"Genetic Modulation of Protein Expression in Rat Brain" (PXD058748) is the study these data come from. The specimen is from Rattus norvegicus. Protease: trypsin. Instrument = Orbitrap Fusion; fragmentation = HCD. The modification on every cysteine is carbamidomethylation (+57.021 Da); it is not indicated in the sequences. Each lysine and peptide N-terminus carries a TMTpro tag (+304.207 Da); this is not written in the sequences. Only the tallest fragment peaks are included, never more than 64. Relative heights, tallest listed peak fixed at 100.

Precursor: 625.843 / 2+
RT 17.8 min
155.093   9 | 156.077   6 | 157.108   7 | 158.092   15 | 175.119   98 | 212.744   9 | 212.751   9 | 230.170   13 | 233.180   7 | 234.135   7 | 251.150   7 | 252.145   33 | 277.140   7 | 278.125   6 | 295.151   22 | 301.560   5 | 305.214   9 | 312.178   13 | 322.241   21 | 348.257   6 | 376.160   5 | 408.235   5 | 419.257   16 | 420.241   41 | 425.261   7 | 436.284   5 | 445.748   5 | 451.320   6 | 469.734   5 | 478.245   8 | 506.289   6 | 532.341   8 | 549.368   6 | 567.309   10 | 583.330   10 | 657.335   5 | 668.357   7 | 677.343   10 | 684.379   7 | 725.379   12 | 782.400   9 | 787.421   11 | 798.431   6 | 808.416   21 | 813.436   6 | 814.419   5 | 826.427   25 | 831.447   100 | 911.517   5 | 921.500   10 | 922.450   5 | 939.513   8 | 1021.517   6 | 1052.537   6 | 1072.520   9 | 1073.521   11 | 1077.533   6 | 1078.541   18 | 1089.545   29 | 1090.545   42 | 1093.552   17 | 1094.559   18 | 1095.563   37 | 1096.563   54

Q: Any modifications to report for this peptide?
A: No reportable modification.

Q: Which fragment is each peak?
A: 831.447 -> y7; 175.119 -> y1; 420.241 -> b1; 826.427 -> b5; 295.151 -> y2-NH3; 808.416 -> b5-H2O; 158.092 -> y1-NH3; 312.178 -> y2; 725.379 -> b4; 567.309 -> b2; 583.330 -> y5; 921.500 -> b6-H2O; 305.214 -> whole tag; 939.513 -> b6; 157.108 -> y1-H2O; 668.357 -> b3; 425.261 -> y3; 684.379 -> y6; 251.150 -> int. IH; 813.436 -> y7-H2O; 798.431 -> a5; 911.517 -> a6; 814.419 -> y7-NH3; 408.235 -> y3-NH3

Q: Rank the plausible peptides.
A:
- DFTGTIHR (confident, 99%)

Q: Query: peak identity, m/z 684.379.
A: Assignment for m/z 684.379: y6, i.e. the last 6 residues (TGTIHR), charge 1+.